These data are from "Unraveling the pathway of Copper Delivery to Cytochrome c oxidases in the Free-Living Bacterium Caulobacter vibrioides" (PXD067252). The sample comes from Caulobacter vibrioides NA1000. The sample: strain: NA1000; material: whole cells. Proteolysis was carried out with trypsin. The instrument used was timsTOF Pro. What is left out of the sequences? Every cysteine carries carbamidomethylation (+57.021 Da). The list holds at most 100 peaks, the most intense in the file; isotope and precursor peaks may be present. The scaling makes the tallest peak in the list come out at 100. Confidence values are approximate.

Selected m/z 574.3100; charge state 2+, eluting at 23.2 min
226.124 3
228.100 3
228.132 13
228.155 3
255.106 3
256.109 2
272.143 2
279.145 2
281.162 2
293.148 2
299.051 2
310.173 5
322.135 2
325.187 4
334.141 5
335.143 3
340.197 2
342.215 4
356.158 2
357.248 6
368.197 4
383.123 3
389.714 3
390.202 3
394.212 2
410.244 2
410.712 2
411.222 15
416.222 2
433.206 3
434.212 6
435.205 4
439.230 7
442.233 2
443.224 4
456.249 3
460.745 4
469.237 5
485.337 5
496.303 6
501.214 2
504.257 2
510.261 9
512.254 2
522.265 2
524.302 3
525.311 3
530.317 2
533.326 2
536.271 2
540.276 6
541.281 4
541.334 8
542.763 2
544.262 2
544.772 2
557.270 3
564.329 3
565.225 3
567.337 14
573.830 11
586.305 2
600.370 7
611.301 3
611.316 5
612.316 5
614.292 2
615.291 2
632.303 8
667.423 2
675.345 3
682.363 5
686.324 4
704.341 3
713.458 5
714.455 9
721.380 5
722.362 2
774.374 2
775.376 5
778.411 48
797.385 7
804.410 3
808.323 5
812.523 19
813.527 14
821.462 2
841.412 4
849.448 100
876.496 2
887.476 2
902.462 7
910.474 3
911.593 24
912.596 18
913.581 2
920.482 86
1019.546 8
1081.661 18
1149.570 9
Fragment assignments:
| m/z | ion |
|---|---|
| 310.173 | y2 |
| 411.222 | y3 |
| 524.302 | y4 |
| 721.380 | y6 |
| 778.411 | y7 |
| 389.714 | y7^2 |
| 849.448 | y8 |
| 920.482 | y9 |
| 460.745 | y9^2 |
| 1019.546 | y10 |
| 228.132 | b3 |
| 510.261 | b7 |
| 293.148 | y2-NH3 |
| 416.222 | y8-H2O^2 |
| 902.462 | y9-H2O |
| 281.162 | b4-H2O |
| 255.106 | internal GT(-18.01)N |
What it could be:
  GAVAAGT(-18.01)NITYK, probable
PTMs: dehydration on T7 | Monoisotopic mass: 1146.6033 Da | Error: +1.8 ppm | Matched intensity: 45% | Backbone bonds with an ion: 9 of 11 | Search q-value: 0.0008 | From protein: 2-oxoacid ferredoxin oxidoreductase Vor (vor, A0A0H3CCR2) | Residues: 514-525